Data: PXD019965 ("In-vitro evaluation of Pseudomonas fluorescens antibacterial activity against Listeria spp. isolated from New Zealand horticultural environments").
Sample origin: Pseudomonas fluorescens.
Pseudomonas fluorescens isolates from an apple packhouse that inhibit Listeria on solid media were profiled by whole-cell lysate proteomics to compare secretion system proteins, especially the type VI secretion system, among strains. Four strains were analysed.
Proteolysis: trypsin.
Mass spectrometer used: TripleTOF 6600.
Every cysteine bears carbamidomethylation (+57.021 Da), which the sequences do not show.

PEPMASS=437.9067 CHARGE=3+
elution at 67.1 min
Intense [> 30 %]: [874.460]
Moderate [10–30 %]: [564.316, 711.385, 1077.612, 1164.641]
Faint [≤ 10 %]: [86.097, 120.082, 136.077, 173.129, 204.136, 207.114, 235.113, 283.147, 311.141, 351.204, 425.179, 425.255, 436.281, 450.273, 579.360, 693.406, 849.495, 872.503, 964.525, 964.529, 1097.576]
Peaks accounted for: 1077.612 [y9+]; 1164.641 [y10+]; 693.406 [y5+]; 120.082 [F immonium]; 136.077 [Y immonium]; 964.525 [y8+]; 849.495 [y7+]; 207.114 [a2+]; 579.360 [y4+]; 86.097 [L/I immonium]; 425.255 [y7++]
Call: FSLDGVNYIKR (near certain)
Intensity explained: 30%; Bond coverage: 6 of 10; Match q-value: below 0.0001; Protein: Membrane protein insertase YidC (yidC, C3K1G2); Position in protein: 175-185; Measured neutral mass: 1310.698 Da; Order taken from the database: G5-V6, Y8-R11
Further peaks fit a co-eluting peptide: YFNVFGK (2+, m/z 437.73): 204.136 [y2+]; 311.141 [b2+]; 351.204 [y3+]; 450.273 [y4+]; 564.316 [y5+]; 711.385 [y6+]